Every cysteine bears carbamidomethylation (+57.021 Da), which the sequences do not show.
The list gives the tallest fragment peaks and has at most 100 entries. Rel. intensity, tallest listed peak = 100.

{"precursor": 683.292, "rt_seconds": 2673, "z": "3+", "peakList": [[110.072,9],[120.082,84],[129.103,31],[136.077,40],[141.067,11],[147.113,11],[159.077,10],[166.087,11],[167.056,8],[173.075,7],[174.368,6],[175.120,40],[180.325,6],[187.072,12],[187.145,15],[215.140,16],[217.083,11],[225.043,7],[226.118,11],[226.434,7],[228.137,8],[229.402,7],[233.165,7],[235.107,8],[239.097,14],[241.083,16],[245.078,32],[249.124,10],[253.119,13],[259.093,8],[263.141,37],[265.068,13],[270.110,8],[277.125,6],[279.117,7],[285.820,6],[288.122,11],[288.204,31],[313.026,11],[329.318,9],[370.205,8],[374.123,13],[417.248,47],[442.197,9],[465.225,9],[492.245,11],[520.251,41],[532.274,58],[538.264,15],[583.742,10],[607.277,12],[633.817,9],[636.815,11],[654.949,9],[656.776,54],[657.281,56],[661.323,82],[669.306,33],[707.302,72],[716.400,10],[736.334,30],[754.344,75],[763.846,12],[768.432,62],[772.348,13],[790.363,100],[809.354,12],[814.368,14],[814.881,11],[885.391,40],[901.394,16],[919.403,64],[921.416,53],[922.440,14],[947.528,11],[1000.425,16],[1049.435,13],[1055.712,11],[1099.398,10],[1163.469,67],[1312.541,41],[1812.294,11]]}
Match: DKEFSFMDEEEEDEIR
Reliability: 0.98
Modifications: none | From protein: Cdc42 effector protein 4 (CDC42EP4, Q9H3Q1) | Protein's organism: Homo sapiens | Precursor neutral mass: 2046.854 Da
Explained peaks: 790.363 (y6), 120.082 (imm(F)), 661.323 (y5), 754.344 (b6), 1163.469 (y9), 919.403 (y7), 532.274 (y4), 417.248 (y3), 520.251 (b4), 885.391 (b7), 175.120 (y1), 245.078 (internal DE), 288.204 (y2), 736.334 (b6-H2O), 901.394 (y7-H2O), 1000.425 (b8), 241.083 (internal EE-H2O), 772.348 (y6-H2O), 374.123 (internal DEE), 607.277 (b5), 217.083 (internal DE-CO), 226.118 (b2-H2O), 492.245 (a4), 235.107 (internal FS), 259.093 (internal EE), 279.117 (internal FM)

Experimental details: Source organism: Homo sapiens. Peptides were fragmented with HCD.